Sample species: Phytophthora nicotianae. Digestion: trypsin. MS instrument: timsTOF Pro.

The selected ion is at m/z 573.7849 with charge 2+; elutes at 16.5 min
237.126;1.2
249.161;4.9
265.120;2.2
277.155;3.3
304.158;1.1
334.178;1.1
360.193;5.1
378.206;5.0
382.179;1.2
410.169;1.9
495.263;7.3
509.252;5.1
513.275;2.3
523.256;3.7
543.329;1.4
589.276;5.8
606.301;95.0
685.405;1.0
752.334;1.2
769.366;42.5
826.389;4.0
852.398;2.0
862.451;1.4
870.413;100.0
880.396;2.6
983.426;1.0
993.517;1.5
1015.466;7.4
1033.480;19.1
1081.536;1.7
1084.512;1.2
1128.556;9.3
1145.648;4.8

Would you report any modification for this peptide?
The answer is no.

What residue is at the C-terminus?
R, that is, arginine.

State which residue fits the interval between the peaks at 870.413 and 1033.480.
A gap of 163.067 fits tyrosine (Y), residue mass 163.063.

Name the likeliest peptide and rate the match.
LYTYPGNYR [very high, 99%]

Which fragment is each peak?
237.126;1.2 [internal YT-CO]
249.161;4.9 [a2]
265.120;2.2 [internal YT]
277.155;3.3 [b2]
304.158;1.1 [?]
334.178;1.1 [?]
360.193;5.1 [b3-H2O]
378.206;5.0 [b3]
382.179;1.2 [?]
410.169;1.9 [?]
495.263;7.3 [?]
509.252;5.1 [y4]
513.275;2.3 [?]
523.256;3.7 [b4-H2O]
543.329;1.4 [?]
589.276;5.8 [y5-NH3]
606.301;95.0 [y5]
685.405;1.0 [?]
752.334;1.2 [y6-NH3]
769.366;42.5 [y6]
826.389;4.0 [?]
852.398;2.0 [y7-H2O]
862.451;1.4 [?]
870.413;100.0 [y7]
880.396;2.6 [?]
983.426;1.0 [?]
993.517;1.5 [?]
1015.466;7.4 [y8-H2O]
1033.480;19.1 [y8]
1081.536;1.7 [?]
1084.512;1.2 [?]
1128.556;9.3 [?]
1145.648;4.8 [?]

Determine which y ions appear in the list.
y4, y5, y6, y7 and y8.

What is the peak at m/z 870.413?
m/z 870.413 represents y7, namely the last 7 residues (TYPGNYR), charge 1+.

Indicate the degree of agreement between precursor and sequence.
With a calculated m/z of 573.7826, the error comes to +4.1 ppm.